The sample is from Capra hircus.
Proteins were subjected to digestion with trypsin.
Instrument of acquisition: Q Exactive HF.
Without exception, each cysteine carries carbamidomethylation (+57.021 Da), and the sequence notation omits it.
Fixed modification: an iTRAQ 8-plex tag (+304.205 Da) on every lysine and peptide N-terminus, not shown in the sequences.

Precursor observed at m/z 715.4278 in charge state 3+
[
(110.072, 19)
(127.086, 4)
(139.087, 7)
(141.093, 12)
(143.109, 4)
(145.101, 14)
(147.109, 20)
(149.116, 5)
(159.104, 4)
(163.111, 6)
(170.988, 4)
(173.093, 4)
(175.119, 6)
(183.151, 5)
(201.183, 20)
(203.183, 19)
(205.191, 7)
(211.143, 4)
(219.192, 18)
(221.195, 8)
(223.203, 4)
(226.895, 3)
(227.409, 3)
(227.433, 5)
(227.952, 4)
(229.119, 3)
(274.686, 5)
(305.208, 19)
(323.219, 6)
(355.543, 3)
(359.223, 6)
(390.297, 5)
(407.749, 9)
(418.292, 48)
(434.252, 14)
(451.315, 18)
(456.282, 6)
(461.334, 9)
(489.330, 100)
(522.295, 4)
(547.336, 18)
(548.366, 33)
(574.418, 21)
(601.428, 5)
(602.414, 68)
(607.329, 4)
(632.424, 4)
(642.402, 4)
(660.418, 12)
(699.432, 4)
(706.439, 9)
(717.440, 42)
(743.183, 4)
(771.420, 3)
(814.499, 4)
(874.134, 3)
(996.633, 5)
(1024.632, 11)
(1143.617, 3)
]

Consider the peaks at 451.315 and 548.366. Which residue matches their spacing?
gap=97.051; residue=proline (P); residue mass=97.053

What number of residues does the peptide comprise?
A total of 15 residues.

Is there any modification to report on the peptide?
The answer is no.

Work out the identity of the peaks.
b4 = 717.440 | y2 = 548.366 | cleaved tag = 305.208 | b2 = 547.336 | y1 = 451.315 | b1 = 434.252 | b3 = 660.418 | b7 = 1024.632 | y4 = 706.439 | y2^2 = 274.686 | a7 = 996.633 | b4-H2O = 699.432 | a3 = 632.424 | b3-H2O = 642.402 | b5 = 814.499

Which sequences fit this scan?
ELLGPPLVDTVSAPK (very high)

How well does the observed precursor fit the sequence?
The calculated m/z comes out at 715.4311, for an error of -4.6 ppm.